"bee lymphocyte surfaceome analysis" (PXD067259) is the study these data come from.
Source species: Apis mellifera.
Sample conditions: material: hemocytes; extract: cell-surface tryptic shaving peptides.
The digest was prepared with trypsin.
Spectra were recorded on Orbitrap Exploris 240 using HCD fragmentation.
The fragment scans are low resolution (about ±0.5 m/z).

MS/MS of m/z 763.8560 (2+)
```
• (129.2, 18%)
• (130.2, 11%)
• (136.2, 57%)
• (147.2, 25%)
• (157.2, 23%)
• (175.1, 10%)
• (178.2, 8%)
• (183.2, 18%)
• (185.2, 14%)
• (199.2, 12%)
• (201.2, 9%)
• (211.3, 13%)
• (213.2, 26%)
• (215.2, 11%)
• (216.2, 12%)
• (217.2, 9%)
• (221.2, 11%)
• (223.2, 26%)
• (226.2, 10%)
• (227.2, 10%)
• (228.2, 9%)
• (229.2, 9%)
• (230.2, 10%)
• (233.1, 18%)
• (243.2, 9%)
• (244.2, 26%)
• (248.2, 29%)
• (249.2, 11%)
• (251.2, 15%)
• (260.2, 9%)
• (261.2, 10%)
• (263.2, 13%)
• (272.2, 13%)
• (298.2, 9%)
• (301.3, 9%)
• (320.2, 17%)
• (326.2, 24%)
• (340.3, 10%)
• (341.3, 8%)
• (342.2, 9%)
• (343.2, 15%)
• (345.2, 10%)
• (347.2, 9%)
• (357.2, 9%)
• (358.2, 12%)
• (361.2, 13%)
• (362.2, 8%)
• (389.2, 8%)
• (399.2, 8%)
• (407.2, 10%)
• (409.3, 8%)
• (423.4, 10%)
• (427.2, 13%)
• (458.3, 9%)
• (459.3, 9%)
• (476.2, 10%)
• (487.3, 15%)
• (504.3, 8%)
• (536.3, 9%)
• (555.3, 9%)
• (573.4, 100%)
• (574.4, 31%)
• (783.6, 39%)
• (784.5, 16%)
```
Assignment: YSSSDGM[+15.9949]PIPDITK, probability 99%
Mods: oxidation on M7
Calculated mass: 1525.6970 Da
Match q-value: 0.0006
Residues whose order the peaks leave open: Y1-S2, S3-M7, P8-I9
Peaks accounted for:
* 147.2 = y1
* 248.2 = y2
* 361.2 = y3
* 476.2 = y4
* 573.4 = y5
* 783.6 = y7
* 251.2 = b2
* 230.2 = y2-H2O
* 458.3 = y4-H2O
* 233.1 = b2-H2O
* 320.2 = b3-H2O
* 407.2 = b4-H2O
* 223.2 = a2
* 574.4 = y5 isotope
* 784.5 = y7 isotope